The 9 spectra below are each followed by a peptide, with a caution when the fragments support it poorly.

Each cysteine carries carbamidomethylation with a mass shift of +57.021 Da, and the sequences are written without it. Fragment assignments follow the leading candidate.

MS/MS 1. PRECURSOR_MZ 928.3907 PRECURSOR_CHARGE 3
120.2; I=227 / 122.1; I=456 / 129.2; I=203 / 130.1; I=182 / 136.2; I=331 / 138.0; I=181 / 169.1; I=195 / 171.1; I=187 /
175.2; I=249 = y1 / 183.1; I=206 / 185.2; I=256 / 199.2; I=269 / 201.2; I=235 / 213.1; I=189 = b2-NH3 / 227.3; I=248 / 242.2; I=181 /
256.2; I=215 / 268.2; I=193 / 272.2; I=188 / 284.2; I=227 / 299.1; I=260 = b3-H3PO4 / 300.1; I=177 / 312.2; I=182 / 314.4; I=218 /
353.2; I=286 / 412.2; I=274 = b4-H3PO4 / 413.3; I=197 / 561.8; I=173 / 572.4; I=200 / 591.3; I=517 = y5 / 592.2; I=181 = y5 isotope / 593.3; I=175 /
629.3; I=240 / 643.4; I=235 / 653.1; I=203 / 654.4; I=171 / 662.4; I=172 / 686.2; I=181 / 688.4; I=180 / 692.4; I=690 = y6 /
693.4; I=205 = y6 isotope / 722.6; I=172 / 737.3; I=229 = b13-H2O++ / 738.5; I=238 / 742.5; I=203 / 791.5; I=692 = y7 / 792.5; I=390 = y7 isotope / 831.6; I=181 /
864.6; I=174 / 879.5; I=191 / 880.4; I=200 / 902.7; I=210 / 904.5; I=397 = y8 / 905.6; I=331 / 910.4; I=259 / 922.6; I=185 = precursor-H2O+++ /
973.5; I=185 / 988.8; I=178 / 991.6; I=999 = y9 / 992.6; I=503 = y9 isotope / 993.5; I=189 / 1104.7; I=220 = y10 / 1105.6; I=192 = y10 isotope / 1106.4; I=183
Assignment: DNS[Phospho]IS[Phospho]PESDVDTASTISLVTGETER [0.50]; DNSISPES[Phospho]DVDTAS[Phospho]TISLVTGETER [0.10]; DNSISPES[Phospho]DVDTAST[Phospho]ISLVTGETER [0.05]; DNSISPES[Phospho]DVDT[Phospho]ASTISLVTGETER [0.05]; anything else [0.30]
These differ only in where the modification sits.
Observed mass: 2782.150 Da

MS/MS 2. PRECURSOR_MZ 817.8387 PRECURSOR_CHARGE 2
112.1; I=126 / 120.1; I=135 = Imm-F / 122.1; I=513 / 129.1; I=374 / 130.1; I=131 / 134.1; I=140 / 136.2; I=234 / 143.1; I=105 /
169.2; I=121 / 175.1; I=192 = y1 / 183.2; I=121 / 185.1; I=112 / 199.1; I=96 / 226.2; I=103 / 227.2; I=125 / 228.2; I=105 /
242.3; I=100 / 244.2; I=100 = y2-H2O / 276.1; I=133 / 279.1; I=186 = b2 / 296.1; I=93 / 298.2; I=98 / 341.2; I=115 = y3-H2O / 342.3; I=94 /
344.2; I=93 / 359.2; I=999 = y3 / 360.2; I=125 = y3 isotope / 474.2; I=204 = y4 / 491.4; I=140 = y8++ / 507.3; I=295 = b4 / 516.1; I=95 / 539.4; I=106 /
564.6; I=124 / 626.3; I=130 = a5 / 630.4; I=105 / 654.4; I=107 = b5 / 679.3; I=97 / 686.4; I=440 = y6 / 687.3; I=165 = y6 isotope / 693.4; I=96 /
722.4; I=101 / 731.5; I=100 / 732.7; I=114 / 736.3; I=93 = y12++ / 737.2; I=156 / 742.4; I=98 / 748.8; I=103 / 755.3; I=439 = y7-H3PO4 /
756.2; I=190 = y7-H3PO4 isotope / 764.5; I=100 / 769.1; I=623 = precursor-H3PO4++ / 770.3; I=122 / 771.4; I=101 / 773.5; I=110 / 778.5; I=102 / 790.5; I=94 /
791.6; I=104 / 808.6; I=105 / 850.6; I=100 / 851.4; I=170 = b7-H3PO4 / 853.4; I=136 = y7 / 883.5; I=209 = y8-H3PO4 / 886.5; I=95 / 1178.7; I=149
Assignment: YDLDFKS[Phospho]PDDPSR [0.99]
Modifications: phosphorylation on S7; Chemical formula: C68H100N17O28P; From protein: Alpha-enolase (ENO1, P06733); Protein positions: 257-269; Observed mass: 1633.663 Da

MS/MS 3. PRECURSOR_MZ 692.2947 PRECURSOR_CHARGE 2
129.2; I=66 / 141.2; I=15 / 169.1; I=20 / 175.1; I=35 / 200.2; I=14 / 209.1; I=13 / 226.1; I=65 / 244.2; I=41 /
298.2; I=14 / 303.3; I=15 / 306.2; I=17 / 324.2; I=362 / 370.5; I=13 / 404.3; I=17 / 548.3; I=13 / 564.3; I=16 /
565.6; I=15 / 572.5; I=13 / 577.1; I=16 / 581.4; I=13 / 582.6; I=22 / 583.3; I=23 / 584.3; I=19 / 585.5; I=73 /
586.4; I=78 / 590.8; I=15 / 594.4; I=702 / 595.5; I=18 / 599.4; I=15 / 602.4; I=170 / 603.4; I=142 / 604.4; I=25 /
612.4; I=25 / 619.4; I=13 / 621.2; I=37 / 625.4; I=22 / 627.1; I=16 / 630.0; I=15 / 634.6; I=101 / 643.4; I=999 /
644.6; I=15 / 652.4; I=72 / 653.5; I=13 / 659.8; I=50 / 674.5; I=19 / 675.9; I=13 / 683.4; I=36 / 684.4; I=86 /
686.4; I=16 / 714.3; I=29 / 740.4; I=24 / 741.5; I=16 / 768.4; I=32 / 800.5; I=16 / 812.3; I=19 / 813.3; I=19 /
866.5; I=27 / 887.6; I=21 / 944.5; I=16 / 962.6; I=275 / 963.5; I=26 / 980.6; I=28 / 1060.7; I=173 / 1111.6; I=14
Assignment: no confident match
Observed mass: 1382.575 Da

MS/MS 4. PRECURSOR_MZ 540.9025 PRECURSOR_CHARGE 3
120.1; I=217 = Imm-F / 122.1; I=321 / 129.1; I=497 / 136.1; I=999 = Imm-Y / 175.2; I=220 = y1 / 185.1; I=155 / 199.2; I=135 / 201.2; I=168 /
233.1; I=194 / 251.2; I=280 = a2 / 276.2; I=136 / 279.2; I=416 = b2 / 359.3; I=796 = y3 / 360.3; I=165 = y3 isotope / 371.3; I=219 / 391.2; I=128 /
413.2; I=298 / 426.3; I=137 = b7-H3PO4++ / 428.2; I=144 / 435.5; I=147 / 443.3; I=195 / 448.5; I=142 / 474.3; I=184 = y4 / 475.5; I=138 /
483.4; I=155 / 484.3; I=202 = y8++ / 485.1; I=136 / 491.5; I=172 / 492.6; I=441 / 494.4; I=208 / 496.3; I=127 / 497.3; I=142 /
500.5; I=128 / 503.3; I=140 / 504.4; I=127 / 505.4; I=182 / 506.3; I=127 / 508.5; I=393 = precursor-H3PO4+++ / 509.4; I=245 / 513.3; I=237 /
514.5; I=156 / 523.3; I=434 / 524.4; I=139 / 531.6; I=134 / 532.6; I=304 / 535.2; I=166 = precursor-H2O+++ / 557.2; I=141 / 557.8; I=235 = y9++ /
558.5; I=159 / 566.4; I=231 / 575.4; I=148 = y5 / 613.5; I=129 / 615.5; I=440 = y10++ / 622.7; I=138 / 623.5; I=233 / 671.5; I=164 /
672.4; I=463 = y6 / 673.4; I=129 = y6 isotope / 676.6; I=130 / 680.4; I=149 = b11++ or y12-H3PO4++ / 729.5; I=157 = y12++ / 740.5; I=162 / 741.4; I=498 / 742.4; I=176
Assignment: YDLDFKS[Phospho]PTDPSR [0.99]
Modifications: phosphorylation on S7; Chemical formula: C68H102N17O27P; From protein: Gamma-enolase (ENO2, P09104); Protein positions: 257-269; Observed mass: 1619.686 Da

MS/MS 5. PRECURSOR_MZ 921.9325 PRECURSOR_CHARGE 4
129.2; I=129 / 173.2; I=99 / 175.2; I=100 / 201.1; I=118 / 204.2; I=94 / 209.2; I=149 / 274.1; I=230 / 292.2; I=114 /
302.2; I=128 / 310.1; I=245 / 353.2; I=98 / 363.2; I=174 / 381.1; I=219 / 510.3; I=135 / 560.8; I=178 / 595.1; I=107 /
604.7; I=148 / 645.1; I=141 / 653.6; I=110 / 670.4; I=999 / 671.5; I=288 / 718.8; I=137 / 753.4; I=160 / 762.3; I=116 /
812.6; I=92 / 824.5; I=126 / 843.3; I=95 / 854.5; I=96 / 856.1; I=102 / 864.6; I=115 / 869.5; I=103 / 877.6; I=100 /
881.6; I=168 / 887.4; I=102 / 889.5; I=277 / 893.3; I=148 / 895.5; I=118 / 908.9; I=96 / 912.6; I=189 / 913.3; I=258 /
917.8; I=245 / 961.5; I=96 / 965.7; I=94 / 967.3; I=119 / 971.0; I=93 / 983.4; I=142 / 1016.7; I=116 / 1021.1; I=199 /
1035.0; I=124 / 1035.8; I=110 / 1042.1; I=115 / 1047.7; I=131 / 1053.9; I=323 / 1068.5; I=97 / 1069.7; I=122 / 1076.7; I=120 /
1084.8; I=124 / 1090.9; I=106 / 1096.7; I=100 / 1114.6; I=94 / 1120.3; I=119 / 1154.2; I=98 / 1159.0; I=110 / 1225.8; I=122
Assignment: none found
Observed mass: 3683.701 Da

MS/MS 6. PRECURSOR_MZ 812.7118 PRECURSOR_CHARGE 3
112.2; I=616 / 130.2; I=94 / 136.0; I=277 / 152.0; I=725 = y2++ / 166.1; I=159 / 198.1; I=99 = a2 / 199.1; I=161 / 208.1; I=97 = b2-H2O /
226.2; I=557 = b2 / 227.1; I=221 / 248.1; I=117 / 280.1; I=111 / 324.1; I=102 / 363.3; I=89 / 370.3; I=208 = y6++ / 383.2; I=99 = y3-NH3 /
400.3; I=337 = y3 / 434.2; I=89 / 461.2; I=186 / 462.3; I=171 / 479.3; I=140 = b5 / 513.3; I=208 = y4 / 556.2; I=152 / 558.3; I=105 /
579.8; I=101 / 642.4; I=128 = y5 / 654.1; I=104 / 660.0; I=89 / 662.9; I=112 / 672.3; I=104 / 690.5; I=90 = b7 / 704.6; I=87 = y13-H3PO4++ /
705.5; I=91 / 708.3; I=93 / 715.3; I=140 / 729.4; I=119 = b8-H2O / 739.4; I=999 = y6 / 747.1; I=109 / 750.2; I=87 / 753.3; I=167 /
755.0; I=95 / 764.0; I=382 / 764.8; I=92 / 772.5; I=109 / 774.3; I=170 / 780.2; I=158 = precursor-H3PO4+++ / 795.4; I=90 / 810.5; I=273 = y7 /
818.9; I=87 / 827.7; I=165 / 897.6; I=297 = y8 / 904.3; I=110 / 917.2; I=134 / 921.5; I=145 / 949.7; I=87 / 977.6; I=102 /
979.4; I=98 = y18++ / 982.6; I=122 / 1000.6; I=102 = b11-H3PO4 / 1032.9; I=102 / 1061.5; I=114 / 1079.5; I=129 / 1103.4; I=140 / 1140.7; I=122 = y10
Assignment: QPPGVPNGPSS[Phospho]PTNESAPELPQR [0.90]; QPPGVPNGPSSPT[Phospho]NESAPELPQR [0.05]
These differ only in where the modification sits.
Modifications: phosphorylation on S11; Chemical formula: C100H159N30O39P; From protein: WAS/WASL-interacting protein family member 2 (WIPF2, Q8TF74); Protein positions: 257-279; Observed mass: 2435.114 Da

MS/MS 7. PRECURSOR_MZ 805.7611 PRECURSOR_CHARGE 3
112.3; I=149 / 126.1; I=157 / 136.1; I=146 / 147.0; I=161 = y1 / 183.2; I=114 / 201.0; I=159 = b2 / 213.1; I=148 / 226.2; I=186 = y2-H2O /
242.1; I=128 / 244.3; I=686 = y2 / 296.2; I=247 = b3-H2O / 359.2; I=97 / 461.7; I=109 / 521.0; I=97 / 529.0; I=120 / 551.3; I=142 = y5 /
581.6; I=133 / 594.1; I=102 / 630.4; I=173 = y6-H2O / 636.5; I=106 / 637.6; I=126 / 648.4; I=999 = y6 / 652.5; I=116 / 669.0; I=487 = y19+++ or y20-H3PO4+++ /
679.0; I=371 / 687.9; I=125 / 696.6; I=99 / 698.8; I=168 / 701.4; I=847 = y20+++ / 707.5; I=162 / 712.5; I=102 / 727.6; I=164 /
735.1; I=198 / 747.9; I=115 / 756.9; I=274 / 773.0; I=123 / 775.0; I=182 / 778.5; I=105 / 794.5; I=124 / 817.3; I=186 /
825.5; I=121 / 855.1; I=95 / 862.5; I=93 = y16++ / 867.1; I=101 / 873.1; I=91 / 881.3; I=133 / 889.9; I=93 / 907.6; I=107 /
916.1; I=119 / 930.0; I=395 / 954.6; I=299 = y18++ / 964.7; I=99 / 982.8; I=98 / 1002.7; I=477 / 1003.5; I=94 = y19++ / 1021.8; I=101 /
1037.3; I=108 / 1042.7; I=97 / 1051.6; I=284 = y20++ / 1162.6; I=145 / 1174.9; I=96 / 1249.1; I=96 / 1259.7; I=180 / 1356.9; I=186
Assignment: VTIPPPSSSVAISNHVT[Phospho]PPPIPK [0.75]; VTIPPPSSSVAIS[Phospho]NHVTPPPIPK [0.10]; anything else [0.15]
These differ only in where the modification sits.
Observed mass: 2414.261 Da

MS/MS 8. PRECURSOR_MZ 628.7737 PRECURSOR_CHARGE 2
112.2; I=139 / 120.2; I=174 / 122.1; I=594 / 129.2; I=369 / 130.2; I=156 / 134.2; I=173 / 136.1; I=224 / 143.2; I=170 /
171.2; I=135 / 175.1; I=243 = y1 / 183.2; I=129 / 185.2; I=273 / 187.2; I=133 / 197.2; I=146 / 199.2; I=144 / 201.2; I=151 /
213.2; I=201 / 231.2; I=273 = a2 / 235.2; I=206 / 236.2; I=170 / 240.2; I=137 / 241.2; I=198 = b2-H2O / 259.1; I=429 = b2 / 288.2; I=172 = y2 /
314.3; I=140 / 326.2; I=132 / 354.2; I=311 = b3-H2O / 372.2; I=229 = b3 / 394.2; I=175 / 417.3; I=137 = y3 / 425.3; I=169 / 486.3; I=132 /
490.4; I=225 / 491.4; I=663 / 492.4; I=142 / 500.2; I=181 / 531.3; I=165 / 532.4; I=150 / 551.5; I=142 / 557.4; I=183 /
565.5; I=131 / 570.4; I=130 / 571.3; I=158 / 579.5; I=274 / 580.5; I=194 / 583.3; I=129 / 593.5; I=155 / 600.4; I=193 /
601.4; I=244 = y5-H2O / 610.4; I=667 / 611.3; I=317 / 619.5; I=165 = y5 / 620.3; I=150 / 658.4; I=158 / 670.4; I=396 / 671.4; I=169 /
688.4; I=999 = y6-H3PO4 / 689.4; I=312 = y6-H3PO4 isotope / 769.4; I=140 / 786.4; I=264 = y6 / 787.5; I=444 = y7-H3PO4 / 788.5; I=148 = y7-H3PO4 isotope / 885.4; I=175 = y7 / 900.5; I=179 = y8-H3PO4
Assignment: EELVS[Phospho]SDELR [0.65]; EELVSS[Phospho]DELR [0.30]
These differ only in where the modification sits.
From protein: Oxidation resistance protein 1 (OXR1, Q8N573); Protein positions: 350-359; Observed mass: 1255.533 Da

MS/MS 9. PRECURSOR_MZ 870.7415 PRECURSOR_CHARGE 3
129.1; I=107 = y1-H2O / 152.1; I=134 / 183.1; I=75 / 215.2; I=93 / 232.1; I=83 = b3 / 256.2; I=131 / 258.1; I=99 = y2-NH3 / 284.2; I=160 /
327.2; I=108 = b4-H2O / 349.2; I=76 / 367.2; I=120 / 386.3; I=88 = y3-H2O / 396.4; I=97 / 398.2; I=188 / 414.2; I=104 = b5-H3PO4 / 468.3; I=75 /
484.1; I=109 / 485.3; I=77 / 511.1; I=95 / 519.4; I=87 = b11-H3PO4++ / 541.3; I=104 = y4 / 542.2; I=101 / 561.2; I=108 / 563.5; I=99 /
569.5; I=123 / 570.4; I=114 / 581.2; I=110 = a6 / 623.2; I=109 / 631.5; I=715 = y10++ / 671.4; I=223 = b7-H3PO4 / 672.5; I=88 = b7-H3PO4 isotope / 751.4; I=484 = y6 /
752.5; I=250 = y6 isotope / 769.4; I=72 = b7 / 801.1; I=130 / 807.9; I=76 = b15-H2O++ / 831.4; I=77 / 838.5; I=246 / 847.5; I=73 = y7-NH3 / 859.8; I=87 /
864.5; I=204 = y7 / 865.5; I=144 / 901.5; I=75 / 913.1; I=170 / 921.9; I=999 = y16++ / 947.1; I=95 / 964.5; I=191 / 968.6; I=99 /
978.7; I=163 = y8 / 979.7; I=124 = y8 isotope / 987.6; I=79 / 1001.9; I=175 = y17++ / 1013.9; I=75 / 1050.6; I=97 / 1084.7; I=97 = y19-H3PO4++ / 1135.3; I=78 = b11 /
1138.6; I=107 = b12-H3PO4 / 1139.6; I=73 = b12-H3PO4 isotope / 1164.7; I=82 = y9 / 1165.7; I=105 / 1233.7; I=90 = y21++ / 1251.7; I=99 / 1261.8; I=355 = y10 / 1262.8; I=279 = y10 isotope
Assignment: SGSLS[Phospho]PCPPGDTLPWNLPLHEQK [0.95]
Modifications: phosphorylation on S5; Chemical formula: C112H173N30O38PS; From protein: Microtubule-actin cross-linking factor 1, isoforms 1/2/3/4/5 (MACF1, Q9UPN3); Protein positions: 31-53; Observed mass: 2609.203 Da

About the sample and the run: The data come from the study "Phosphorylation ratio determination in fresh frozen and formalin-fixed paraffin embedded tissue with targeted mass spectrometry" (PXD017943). Derived from Homo sapiens. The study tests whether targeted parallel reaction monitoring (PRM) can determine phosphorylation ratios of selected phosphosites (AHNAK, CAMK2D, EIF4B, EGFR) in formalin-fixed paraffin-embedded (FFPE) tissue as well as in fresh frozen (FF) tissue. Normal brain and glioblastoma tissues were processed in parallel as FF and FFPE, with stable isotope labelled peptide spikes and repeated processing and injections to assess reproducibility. Data acquired on Orbitrap Fusion Lumos. Low-resolution MS/MS; allow 0.5 m/z on fragment masses.